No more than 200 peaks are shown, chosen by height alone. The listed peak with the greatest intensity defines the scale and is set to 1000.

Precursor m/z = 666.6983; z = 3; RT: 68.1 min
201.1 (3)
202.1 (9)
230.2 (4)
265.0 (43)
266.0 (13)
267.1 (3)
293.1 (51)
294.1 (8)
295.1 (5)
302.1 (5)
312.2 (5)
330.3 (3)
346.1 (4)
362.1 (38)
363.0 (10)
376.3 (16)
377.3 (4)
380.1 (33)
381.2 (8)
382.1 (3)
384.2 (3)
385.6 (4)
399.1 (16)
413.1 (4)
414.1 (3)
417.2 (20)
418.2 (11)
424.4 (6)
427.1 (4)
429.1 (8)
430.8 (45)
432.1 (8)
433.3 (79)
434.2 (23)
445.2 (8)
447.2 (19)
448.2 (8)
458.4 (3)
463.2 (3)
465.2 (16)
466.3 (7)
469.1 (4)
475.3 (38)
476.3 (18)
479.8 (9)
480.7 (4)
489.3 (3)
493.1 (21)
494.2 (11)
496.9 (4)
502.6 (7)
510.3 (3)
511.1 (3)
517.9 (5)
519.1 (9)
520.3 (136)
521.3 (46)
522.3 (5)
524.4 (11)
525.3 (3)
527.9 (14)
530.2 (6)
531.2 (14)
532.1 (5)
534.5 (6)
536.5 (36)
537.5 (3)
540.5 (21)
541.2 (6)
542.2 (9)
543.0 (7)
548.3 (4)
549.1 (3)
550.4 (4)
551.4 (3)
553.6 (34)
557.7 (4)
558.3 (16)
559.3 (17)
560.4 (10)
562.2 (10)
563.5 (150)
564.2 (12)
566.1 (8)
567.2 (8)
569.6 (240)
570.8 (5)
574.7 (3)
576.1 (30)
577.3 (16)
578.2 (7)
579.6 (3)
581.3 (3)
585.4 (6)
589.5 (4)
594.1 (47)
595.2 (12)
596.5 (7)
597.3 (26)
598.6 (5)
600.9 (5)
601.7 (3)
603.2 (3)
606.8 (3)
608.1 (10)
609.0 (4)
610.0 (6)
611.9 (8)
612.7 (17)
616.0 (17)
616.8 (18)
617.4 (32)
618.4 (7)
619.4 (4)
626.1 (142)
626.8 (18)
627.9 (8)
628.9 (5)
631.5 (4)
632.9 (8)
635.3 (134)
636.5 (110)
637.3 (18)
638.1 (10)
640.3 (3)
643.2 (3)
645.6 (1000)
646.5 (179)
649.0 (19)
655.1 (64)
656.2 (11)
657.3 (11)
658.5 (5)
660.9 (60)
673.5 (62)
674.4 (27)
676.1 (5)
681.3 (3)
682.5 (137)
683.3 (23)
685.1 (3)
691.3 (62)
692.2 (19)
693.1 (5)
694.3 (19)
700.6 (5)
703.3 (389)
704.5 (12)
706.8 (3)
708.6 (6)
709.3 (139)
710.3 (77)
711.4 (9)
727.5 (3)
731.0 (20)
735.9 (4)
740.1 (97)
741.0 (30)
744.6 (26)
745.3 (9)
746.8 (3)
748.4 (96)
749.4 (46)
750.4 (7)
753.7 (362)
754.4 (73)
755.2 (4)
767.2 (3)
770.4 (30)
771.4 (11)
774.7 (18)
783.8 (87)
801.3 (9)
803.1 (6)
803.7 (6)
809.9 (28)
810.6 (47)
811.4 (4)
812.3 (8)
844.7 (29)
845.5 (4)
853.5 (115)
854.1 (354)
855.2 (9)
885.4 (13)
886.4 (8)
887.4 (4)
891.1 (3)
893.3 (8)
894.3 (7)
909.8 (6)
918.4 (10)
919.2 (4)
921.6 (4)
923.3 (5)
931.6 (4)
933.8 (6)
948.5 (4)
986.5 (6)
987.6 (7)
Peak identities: 433.3 y_2 +GK[+229.1629], 520.3 y_3 +S, 635.3 y_4 +D, 748.4 y_5 +L, 645.6 y_8^2+ +PSK[+229.1629], 703.3 y_9^2+ +D, 753.7 y_10^2+ +T, 809.9 y_11^2+ +L, 853.5 y_12^2+ +S, 569.6 y_12^3+, 293.1 b_2 +YE, 380.1 b_3 +S, 493.1 b_4 +L, 594.1 b_5 +T, 709.3 b_6 +D, 626.1 b_9^2+ +PSK[+229.1629], 682.5 b_10^2+ +L, 740.1 b_11^2+ +D, 783.8 b_12^2+ +S, 362.1 b_3-H2O, 475.3 b_4-H2O, 691.3 b_6-H2O, 265.0 a_2, 363.0 b_3-H2O 13C, 381.2 b_3 13C, 434.2 y_2 13C, 521.3 y_3 13C, 595.2 b_5 13C, 692.2 b_6-H2O 13C, 710.3 b_6 13C, 749.4 y_5 13C
Interpretation: YESLTDPSK[+229.1629]LDSGK[+229.1629]
Probability correct: 0.99
Alternative assignments: none found
Modifications: a TMT 6/10/11-plex tag on K9 and a TMT 6/10/11-plex tag on K14 | Molecular formula: C82[13C]8H146N18[15N]2O30 | Monoisotopic mass: 1997.0723 Da | Matched intensity: 59% | Bond coverage: 9 of 13 | Order not shown by the fragments: Y1-E2, P7-K9, G13-K14

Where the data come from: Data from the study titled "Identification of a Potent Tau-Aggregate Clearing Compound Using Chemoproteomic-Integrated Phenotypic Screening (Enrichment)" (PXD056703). Species of origin: Homo sapiens. Conditions of this sample: strain: SH-SY5Y; material: cell lysate; extract: streptavidin enrichment of probe-labelled proteins. Digestion of the proteins employed trypsin. The mass spectrometer used was Orbitrap Fusion Lumos, with CID as the fragmentation method. Fragment m/z values are accurate only to about 0.5.